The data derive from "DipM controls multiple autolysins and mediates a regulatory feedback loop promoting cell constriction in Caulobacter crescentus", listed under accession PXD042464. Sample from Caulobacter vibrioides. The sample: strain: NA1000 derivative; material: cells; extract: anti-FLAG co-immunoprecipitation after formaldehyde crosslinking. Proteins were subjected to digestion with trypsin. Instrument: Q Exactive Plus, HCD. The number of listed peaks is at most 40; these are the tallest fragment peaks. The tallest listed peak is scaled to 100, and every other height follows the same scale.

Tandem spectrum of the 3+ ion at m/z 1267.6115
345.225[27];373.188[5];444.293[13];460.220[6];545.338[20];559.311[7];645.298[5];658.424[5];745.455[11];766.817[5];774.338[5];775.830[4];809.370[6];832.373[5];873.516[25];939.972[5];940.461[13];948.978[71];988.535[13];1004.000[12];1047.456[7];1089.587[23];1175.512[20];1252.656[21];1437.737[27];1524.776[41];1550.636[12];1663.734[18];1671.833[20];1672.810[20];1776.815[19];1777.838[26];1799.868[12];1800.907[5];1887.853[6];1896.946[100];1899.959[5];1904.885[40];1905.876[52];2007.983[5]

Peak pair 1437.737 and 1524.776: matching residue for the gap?
The separation is 87.039, consistent with serine (S) at residue mass 87.032.

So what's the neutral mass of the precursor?
3799.813 Da, calculated as (m/z − 1.00728) × 3.

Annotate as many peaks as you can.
{"y3": 345.225, "y4": 444.293, "y5": 545.338, "y6": 658.424, "y7": 745.455, "y8": 873.516, "y9": 988.535, "y10": 1089.587, "y11": 1252.656, "y13": 1437.737, "y14": 1524.776, "y15": 1671.833, "y17": 1799.868, "y18": 1896.946, "y18(2+)": 948.978, "b7": 774.338, "b9": 1047.456, "b10": 1175.512, "b15": 1550.636, "b15(2+)": 775.830, "b16": 1663.734, "b16(2+)": 832.373, "b17": 1776.815, "b18": 1904.885, "y18-H2O(2+)": 939.972, "y18-NH3(2+)": 940.461, "y19-NH3": 2007.983, "y19-H2O(2+)": 1004.000, "b15-H2O(2+)": 766.817, "b18-NH3": 1887.853, "int(PGAF)": 373.188, "int(PGAFS)": 460.220, "b18 isotope": 1905.876}

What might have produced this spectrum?
YLTGSDHSWQSSGSGLLQPGAFSGQYTDQSLTVGLR (99%)

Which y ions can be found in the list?
y3, y4, y5, y6, y7, y8, y9, y10, y11, y13, y14, y15, y17 and y18.

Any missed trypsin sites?
No missed sites.

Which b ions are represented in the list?
b7, b9, b10, b15, b16, b17 and b18.

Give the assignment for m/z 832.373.
m/z 832.373: b16(2+), the first 16 residues (YLTGSDHSWQSSGSGL), charge 2+.